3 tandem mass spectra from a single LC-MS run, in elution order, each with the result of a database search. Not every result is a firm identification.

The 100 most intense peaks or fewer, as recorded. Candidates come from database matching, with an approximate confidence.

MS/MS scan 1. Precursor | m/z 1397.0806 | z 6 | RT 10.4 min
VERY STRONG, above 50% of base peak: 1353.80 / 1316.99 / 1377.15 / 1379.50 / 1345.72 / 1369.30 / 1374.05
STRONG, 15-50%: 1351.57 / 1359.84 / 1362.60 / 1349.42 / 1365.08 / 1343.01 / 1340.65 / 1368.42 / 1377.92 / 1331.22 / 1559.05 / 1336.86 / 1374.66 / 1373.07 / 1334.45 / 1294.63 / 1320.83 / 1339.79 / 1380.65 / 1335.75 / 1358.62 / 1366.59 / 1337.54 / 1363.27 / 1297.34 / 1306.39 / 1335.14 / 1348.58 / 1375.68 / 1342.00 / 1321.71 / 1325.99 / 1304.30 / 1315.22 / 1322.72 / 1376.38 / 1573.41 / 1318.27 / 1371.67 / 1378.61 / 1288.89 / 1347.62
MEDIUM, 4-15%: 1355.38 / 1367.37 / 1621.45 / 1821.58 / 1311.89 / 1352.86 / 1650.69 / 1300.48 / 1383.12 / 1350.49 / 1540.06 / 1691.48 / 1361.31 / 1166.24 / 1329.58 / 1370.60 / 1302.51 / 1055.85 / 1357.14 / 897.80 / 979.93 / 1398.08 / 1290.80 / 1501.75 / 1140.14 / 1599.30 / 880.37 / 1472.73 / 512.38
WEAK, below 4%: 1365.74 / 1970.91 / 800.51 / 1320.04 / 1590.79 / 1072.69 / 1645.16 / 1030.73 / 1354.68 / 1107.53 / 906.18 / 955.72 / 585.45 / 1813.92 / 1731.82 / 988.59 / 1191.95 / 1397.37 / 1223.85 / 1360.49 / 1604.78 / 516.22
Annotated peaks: -
Call: no reliable match

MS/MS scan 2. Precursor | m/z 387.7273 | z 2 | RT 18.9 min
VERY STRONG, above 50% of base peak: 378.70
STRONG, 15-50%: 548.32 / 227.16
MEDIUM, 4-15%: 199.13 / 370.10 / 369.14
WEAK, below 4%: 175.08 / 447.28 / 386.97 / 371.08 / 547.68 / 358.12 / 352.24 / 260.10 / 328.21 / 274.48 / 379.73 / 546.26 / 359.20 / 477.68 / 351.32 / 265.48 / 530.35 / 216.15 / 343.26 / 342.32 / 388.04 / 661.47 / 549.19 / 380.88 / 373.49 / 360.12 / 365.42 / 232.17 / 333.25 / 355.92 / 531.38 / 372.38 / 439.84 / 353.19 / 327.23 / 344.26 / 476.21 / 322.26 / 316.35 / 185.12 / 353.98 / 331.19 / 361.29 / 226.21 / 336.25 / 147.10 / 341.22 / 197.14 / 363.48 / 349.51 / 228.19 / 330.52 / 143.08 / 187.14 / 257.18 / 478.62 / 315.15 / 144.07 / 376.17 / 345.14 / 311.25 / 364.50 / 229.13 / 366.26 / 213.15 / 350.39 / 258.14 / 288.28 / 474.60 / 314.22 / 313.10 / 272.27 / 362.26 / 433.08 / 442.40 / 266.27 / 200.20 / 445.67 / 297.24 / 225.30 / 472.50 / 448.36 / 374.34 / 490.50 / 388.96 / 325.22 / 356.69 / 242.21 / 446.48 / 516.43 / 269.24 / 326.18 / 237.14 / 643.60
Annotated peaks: 175.08 y1; 199.13 a2; 227.16 b2; 328.21 b3; 378.70 parent-18^2; 447.28 y4; 448.36 y4 isotope; 548.32 y5; 549.19 y5 isotope
Call: LLTNTGR 0.70

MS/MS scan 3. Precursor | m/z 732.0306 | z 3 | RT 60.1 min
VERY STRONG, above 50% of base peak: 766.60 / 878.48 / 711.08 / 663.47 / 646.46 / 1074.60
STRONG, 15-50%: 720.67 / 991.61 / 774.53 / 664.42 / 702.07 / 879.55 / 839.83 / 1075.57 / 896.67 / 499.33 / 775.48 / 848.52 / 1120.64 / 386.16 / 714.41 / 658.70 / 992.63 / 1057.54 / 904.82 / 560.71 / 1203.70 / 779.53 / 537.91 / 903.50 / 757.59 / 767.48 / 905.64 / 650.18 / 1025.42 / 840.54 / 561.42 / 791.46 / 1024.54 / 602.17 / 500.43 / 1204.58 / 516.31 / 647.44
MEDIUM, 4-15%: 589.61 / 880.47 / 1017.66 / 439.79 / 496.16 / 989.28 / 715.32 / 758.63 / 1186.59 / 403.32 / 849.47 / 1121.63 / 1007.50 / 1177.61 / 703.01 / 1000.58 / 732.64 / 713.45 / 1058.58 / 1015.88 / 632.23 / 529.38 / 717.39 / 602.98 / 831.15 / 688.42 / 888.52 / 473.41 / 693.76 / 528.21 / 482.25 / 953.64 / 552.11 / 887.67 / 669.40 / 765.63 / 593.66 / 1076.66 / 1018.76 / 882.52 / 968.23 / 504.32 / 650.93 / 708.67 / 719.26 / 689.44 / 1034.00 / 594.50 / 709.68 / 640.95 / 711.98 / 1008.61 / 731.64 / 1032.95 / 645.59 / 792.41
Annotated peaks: -
Call: none found

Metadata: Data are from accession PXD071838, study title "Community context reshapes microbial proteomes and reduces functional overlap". Peptides were produced with trypsin as the protease. The fragmentation method was CID. Fragment masses are of low resolution, good to about 0.5 m/z.